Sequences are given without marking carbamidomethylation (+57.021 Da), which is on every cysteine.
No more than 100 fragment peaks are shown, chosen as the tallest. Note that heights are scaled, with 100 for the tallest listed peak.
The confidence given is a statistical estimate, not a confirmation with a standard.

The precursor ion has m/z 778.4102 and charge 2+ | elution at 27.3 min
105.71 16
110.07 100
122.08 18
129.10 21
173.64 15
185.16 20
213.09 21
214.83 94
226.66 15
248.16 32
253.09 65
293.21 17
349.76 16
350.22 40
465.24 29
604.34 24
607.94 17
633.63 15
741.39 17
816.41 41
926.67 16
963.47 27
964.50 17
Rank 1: VLHDKFPDLNETK
Confidence in the match: confident, 99%
Runners-up: -
Mods: none
Molecular formula: C70H110N18O22
Calculated mass: 1554.8042 Da
Precursor error: +1.1 ppm
Intensity explained: 61%
Bond coverage: 6 of 12
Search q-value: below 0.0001
Protein's organism: Mycobacterium tuberculosis
Precursor neutral mass: 1554.806 Da
Fragment matches: 248.16: y2; 604.34: y5; 816.41: y7; 963.47: y8; 350.22: b3; 465.24: b4; 129.10: y1-H2O; 185.16: a2; 213.09: int. PD; 253.09: int. HD; 110.07: immonium H

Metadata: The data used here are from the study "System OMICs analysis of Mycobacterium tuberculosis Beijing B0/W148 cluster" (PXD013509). Species: Mycobacterium tuberculosis. Conditions of this sample: material: cells; medium: Middlebrook 7H9 with OADC; extract: whole-cell lysate, in-gel trypsin digest. Digested with trypsin. Data were collected on Q Exactive.